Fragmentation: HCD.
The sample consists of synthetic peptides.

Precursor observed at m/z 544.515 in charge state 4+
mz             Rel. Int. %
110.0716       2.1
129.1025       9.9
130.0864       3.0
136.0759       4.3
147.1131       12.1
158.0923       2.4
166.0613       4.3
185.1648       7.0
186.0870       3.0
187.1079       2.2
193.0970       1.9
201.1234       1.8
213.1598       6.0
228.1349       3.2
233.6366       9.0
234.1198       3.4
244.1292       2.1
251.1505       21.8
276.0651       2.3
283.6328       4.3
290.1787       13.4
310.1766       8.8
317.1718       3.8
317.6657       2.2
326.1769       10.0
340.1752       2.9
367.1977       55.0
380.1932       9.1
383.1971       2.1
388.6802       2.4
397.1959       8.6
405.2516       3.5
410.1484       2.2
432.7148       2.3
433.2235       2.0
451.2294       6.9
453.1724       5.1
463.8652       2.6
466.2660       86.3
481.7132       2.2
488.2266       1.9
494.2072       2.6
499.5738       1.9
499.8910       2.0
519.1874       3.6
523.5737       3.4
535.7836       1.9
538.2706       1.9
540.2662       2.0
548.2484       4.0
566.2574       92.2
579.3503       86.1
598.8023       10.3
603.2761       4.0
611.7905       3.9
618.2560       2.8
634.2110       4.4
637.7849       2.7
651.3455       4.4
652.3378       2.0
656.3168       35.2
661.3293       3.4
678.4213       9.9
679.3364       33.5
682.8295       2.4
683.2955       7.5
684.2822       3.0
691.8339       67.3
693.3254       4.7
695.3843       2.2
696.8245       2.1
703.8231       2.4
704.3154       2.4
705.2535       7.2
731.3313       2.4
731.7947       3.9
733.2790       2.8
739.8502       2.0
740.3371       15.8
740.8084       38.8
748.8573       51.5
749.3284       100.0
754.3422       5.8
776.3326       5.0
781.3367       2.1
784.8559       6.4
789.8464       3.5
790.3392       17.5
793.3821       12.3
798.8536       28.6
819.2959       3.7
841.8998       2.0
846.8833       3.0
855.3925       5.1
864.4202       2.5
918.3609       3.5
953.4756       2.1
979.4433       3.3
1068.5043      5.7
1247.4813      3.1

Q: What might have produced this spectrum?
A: {"IHEADINADKDC[+57.0215]DVLVGYK": "99%"}

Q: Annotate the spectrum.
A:
m/z 147.1131: y1
m/z 310.1766: y2
m/z 367.1977: y3
m/z 466.2660: y4
m/z 233.6366: y4²⁺
m/z 579.3503: y5
m/z 290.1787: y5²⁺
m/z 678.4213: y6
m/z 953.4756: y8
m/z 1068.5043: y9
m/z 598.8023: y10²⁺
m/z 656.3168: y11²⁺
m/z 691.8339: y12²⁺
m/z 748.8573: y13²⁺
m/z 499.5738: y13³⁺
m/z 251.1505: b2
m/z 380.1932: b3
m/z 451.2294: b4
m/z 566.2574: b5
m/z 283.6328: b5²⁺
m/z 679.3364: b6
m/z 340.1752: b6²⁺
m/z 793.3821: b7
m/z 397.1959: b7²⁺
m/z 864.4202: b8
m/z 432.7148: b8²⁺
m/z 979.4433: b9
m/z 611.7905: b11²⁺
m/z 798.8536: b14²⁺
m/z 855.3925: b15²⁺
m/z 129.1025: y1-H2O
m/z 130.0864: y1-NH3
m/z 682.8295: y12-H2O²⁺
m/z 739.8502: y13-H2O²⁺
m/z 740.3371: y13-NH3²⁺
m/z 433.2235: b4-H2O
m/z 548.2484: b5-H2O
m/z 661.3293: b6-H2O
m/z 388.6802: b7-NH3²⁺
m/z 481.7132: b9-NH3²⁺
m/z 603.2761: b11-NH3²⁺
m/z 683.2955: b12-NH3²⁺
m/z 740.8084: b13-NH3²⁺
m/z 789.8464: b14-H2O²⁺
m/z 790.3392: b14-NH3²⁺
m/z 846.8833: b15-NH3²⁺
m/z 651.3455: a6
m/z 158.0923: int NA-CO
m/z 185.1648: int VL-CO
m/z 186.0870: int NA
m/z 213.1598: int VL
m/z 228.1349: int IN
m/z 244.1292: int DK
m/z 276.0651: int DC[+57.0215]
m/z 453.1724: int HEAD
m/z 519.1874: int DKDC[+57.0215]
m/z 110.0716: H immonium
m/z 136.0759: Y immonium